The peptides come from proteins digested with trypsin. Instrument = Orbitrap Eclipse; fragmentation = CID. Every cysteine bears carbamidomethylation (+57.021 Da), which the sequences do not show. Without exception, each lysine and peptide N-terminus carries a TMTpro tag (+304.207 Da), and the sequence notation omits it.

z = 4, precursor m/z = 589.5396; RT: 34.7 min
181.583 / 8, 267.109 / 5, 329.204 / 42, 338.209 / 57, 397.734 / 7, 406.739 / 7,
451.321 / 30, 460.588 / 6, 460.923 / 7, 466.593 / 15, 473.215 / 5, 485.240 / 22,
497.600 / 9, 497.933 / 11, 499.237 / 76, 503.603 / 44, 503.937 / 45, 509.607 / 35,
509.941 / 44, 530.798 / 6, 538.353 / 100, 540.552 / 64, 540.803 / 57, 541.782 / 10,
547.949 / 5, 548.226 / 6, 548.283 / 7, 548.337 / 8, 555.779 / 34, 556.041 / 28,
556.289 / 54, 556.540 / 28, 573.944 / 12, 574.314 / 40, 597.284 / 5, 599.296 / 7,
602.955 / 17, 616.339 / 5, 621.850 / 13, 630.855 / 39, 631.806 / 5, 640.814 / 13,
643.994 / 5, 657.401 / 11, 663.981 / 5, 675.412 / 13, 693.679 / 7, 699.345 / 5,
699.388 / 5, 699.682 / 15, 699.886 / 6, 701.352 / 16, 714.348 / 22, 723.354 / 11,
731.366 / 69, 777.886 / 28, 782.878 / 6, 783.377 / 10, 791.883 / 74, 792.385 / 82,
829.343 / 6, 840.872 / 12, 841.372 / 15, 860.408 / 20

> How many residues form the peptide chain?
The peptide has 14 residues.

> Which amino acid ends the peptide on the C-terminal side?
Lysine [K].

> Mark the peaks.
y1 +K 451.321
y2 +S 538.353
y3 +H 675.412
y3^2 338.209
y4^2 +H 406.739
y6^2 +TF 530.798
y7^2 +S 574.314
y8^2 +I 630.855
y9^2 +H 699.388
y9^3 466.593
y10^3 +E 509.607
y11^3 +D 547.949
b4 829.343
b6^2 +EH 548.226
b11^2 840.872
y3-18 657.401
y3-18^2 329.204
y4-18^2 397.734
y8-18^2 621.850
b3-98 616.339
b4-98 731.366
b5-98 860.408
b6-98^2 499.237
b7-98^2 555.779
b8-98^2 599.296
b10-98^2 723.354
b11-98^2 791.883
internal EH 267.109
internal STFH 473.215
y10^3 13C 509.941
y11^3 13C 548.283
y9^2 13C 699.886
b11-98^2 13C 792.385
b11^2 13C 841.372

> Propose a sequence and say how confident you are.
NQS[+79.9663]DEHISTFHHSK (0.99)

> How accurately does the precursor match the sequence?
The m/z should be 589.5398 in theory, so the error is -0.4 ppm.